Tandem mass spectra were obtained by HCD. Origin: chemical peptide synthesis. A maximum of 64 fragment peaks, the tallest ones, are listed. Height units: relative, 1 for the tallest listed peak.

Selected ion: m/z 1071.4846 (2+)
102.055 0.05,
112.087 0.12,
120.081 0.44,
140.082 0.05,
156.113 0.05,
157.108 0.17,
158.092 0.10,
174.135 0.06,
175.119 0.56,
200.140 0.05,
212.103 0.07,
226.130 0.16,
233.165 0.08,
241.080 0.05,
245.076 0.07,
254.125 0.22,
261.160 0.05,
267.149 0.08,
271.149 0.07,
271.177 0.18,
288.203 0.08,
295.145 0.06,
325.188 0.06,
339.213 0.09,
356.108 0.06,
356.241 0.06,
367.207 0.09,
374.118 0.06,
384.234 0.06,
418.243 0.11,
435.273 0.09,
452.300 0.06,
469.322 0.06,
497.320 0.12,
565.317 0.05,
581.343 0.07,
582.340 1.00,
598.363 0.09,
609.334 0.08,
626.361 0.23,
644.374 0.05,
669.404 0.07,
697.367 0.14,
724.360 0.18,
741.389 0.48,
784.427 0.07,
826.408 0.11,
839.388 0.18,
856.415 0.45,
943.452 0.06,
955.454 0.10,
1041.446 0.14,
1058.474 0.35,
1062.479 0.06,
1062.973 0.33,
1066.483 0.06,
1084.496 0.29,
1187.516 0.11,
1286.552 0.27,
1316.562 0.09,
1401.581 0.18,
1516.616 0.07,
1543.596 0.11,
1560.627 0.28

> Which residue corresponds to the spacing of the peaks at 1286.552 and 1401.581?
The difference is 115.029, which corresponds to aspartate (D), residue mass 115.027.

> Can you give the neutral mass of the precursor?
The value is 2140.955 Da, the product of (m/z − 1.00728) and 2.

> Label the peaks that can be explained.
582.34 → y4
175.12 → y1
741.39 → b6
856.42 → b7
120.08 → F immonium
1058.47 → b9
1062.97 → prec-NH3²⁺
1084.50 → y8
1560.63 → b13
1286.55 → y10
626.36 → b5
254.13 → b2-NH3
1401.58 → y11
724.36 → b6-NH3
839.39 → b7-NH3
271.18 → y2-NH3
157.11 → y1-H2O
697.37 → y5
1041.45 → b9-NH3
497.32 → b4
112.09 → R-NH3 immonium
1187.52 → b10
418.24 → y3-NH3
1543.60 → b13-NH3
826.41 → y6
158.09 → y1-NH3
955.45 → y7
367.21 → b3-NH3
435.27 → y3
598.36 → a5
1316.56 → b11
609.33 → b5-NH3
288.20 → y2
233.17 → int FL-CO
267.15 → int FF-CO
245.08 → int ED
1516.62 → y12
271.15 → b2
295.15 → int FF
469.32 → a4
356.24 → a3
356.11 → int DEE-H2O
1062.48 → prec-H2O²⁺
943.45 → b8
374.12 → int DEE
384.23 → b3
1066.48 → y8-H2O
565.32 → y4-NH3
261.16 → int FL
102.06 → E immonium

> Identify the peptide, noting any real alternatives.
RNLLEDDSDEEEDFFLR
Match confidence: 99%
Other contenders: n/a

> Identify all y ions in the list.
y1, y2, y3, y4, y5, y6, y7, y8, y10, y11 and y12.

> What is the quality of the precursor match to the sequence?
Calc. m/z 1071.4847, error -0.1 ppm.

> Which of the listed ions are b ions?
b2, b3, b4, b5, b6, b7, b8, b9, b10, b11 and b13.

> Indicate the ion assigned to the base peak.
The ion y4 accounts for m/z 582.340: the last 4 residues (FFLR), charge 1+.